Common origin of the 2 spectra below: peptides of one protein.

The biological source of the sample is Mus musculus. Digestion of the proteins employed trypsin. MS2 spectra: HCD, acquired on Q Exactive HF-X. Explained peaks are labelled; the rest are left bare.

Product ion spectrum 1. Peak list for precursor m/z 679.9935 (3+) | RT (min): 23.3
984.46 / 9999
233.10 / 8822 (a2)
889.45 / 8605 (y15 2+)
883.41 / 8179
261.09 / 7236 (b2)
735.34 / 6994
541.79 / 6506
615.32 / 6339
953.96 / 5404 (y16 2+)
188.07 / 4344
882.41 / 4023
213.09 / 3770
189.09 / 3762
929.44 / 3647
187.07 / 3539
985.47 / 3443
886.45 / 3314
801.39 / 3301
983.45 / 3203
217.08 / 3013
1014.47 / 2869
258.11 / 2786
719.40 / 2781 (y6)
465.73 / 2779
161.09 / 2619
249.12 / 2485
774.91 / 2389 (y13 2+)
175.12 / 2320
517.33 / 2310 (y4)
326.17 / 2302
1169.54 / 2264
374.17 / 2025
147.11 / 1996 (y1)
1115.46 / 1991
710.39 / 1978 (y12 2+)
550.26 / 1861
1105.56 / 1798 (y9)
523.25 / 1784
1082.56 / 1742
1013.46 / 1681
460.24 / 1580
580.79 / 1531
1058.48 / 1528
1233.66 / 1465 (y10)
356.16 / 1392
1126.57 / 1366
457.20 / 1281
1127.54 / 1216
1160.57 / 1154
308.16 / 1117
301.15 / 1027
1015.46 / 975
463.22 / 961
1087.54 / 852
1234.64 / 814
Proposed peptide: MENDESVKEEKSDLKEK - 99%
Likely also present: TSGQTFANSNSSR, 2+, precursor 678.81. Ions: 175.12 -> y1; 189.09 -> b2; 374.17 -> b4; 463.22 -> y4; 550.26 -> y5; 735.34 -> y7; 882.41 -> y8; 983.45 -> y9

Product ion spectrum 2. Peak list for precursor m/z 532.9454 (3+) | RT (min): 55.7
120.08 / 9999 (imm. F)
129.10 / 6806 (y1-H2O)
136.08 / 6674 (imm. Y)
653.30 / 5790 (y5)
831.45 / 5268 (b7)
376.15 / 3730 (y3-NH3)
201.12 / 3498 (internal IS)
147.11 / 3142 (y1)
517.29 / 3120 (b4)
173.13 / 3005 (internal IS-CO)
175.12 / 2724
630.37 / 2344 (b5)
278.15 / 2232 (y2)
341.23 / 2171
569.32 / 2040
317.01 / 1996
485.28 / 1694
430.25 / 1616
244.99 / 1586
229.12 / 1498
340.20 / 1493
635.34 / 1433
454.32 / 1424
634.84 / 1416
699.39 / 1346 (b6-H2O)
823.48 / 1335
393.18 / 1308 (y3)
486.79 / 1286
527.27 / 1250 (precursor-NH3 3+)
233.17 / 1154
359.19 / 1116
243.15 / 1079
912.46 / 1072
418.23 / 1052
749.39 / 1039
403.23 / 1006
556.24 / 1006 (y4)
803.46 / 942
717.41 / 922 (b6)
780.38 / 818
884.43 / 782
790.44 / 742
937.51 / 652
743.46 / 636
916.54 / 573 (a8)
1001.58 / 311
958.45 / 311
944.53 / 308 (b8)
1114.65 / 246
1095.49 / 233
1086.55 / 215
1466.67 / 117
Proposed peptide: NRVFISNIPYDMK - 99%

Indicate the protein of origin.
Myelin expression factor 2 (Myef2, Q8C854).

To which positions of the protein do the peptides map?
MENDESVKEEKSDLKEK (45-61), NRVFISNIPYDMK (91-103).

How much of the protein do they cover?
The peptides include 30 of the 591 residues of the protein (5%).